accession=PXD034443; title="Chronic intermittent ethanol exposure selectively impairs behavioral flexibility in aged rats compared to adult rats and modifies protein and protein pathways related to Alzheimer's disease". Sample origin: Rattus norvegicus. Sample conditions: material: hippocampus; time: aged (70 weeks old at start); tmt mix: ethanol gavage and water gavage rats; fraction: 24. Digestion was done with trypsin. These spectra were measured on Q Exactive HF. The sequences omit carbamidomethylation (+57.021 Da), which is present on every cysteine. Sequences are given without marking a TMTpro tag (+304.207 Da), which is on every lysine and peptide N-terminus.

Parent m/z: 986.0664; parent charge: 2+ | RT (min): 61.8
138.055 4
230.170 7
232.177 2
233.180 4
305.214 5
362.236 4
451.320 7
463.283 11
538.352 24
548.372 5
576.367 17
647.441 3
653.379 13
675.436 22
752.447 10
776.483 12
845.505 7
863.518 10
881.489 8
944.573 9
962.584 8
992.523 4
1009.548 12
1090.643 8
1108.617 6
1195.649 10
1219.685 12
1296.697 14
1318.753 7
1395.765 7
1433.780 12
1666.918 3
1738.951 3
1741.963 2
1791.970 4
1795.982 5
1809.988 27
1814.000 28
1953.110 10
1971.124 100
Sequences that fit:
  GTIVTSVQEVDSK (0.99)
Modifications: only the fixed ones; Formula: C73[13C]14H149N17[15N]4O29; Calculated mass: 1970.1181 Da; Precursor error: +0.1 ppm; Matched intensity: 79%; Cleavages seen: 12 of 12; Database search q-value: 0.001; Order not shown by the fragments: none
Fragment ions:
tag ion: 305.214
b1: 362.236
y1: 451.320
b2: 463.283
y2: 538.352
a3: 548.372
b3: 576.367
a4: 647.441
y3: 653.379
b4: 675.436
y4: 752.447
b5: 776.483
b6-18: 845.505
b6: 863.518
y5: 881.489
b7-18: 944.573
b7: 962.584
y6-17: 992.523
y6: 1009.548
b8: 1090.643
y7: 1108.617
y8: 1195.649
b9: 1219.685
y9: 1296.697
b10: 1318.753
y10: 1395.765
b11: 1433.780
prec: 1971.124